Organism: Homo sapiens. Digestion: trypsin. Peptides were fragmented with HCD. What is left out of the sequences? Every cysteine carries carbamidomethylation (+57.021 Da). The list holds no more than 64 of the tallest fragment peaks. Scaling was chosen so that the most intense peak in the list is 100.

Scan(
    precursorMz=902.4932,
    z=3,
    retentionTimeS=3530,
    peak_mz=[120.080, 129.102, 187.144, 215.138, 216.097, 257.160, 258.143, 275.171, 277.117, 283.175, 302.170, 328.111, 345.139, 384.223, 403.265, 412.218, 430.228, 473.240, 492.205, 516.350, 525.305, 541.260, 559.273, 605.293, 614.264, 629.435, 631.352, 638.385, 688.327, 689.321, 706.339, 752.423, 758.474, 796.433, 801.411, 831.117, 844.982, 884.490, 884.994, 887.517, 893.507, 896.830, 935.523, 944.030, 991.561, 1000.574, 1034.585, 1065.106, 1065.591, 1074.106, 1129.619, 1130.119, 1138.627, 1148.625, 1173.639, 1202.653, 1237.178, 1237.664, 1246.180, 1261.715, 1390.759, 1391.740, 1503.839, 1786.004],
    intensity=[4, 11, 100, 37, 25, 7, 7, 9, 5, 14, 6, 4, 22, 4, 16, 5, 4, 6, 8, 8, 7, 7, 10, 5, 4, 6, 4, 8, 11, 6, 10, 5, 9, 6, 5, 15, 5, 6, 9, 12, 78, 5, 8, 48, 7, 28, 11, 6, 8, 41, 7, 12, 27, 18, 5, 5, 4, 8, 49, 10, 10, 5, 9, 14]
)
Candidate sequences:
  TISQEFLTPGKLEINFEELLKQK (high, 99%)
Formula: C124H201N29O38; Error: -4.0 ppm; Backbone bonds with an ion: 19 of 22; Protein match: Nexilin (NEXN, Q0ZGT2); Residues: 363-385; Observed mass: 2704.458 Da
Fragment matches:
- a2, 187.144
- y15++, 893.507
- y21++, 1246.180
- y16++, 944.030
- y18++, 1074.106
- b2, 215.138
- y17++, 1000.574
- y19++, 1138.627
- SQ internal, 216.097
- SQE internal, 345.139
- y9, 1148.625
- y3, 403.265
- y21+++, 831.117
- y15, 1786.004
- PGK internal, 283.175
- y7, 887.517
- y19-NH3++, 1130.119
- y8, 1034.585
- y1-H2O, 129.102
- b6-H2O, 688.327
- b6, 706.339
- y11, 1390.759
- b5, 559.273
- y10, 1261.715
- y6, 758.474
- y12, 1503.839
- y15-NH3++, 884.994
- y2, 275.171
- y21-NH3++, 1237.664
- y4, 516.350
- PGKLEI internal, 638.385
- SQEF internal, 492.205
- y18-NH3++, 1065.591
- y16-NH3++, 935.523
- b5-H2O, 541.260
- y17-H2O++, 991.561
- y19-H2O++, 1129.619
- y2-H2O, 257.160
- y2-NH3, 258.143
- PGKLE internal, 525.305
- y5, 629.435
- b3, 302.170
- y18-H2O++, 1065.106
- b7-H2O, 801.411
- b4-H2O, 412.218
- y12++, 752.423
- y14++, 844.982
- EF internal, 277.117
- F immonium, 120.080
- b4, 430.228
- y21-H2O++, 1237.178
- TPGK internal, 384.223